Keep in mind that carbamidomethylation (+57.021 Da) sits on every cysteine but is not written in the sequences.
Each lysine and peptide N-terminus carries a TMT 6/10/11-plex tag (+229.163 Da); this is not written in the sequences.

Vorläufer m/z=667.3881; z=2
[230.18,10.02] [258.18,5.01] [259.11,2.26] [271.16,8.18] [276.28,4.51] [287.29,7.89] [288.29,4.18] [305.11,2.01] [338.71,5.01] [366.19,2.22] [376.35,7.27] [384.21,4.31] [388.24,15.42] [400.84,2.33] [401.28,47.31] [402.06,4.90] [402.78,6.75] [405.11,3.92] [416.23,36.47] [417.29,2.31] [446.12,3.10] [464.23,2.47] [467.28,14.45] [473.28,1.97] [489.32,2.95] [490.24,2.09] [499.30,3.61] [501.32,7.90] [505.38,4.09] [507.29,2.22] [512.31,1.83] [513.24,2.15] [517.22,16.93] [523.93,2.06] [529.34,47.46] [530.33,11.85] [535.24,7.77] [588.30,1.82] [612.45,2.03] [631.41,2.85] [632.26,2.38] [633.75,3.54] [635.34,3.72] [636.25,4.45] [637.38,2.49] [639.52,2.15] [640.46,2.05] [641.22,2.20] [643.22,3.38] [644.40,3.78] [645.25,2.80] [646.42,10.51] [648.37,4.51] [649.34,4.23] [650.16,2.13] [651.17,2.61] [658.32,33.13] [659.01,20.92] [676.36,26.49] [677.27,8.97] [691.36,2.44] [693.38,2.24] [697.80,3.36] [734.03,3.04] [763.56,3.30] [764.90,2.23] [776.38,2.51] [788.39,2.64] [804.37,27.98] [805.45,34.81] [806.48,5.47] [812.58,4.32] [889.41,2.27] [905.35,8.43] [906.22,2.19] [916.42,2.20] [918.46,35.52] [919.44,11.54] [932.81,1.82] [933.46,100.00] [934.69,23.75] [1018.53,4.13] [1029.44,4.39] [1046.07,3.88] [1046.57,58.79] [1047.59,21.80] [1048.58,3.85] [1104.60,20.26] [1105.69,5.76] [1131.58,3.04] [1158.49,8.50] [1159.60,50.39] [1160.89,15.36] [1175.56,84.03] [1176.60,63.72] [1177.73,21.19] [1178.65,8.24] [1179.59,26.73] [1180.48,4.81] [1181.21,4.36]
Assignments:
933.46: b6
1046.57: b7
1159.60: b8
529.34: b3
401.28: y3
416.23: b2
918.46: y7
805.45: y6
804.37: b5
676.36: b4
1047.59: y8
388.24: a2
530.33: y4
919.44: y7 iso1
677.27: b4 iso1
271.16: y2-NH3
501.32: a3
287.29: b1
806.48: y6 iso1
648.37: a4
384.21: y3-NH3
1018.53: a7
1048.58: y8 iso1
788.39: y6-NH3
417.29: b2 iso1
916.42: b6-NH3
512.31: y4-H2O
Ranked matches:
- GEIFQELLR - confident
PTMs: only the fixed ones | Theoretical neutral mass: 1332.7604 Da | Mass error: +0.9 ppm | Explained intensity: 51% | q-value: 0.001 | From protein: Elongation factor Ts, mitochondrial (tsf, B1X438) | Observed mass: 1332.762 Da | Residues the ladder does not order: none

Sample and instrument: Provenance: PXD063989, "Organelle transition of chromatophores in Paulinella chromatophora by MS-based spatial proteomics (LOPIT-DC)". The sample originates from Paulinella chromatophora. Digestion enzyme: trypsin. The mass spectrometer used was Orbitrap Fusion Lumos, with CID as the fragmentation method. MS2 resolution: low (0.5 m/z tolerance).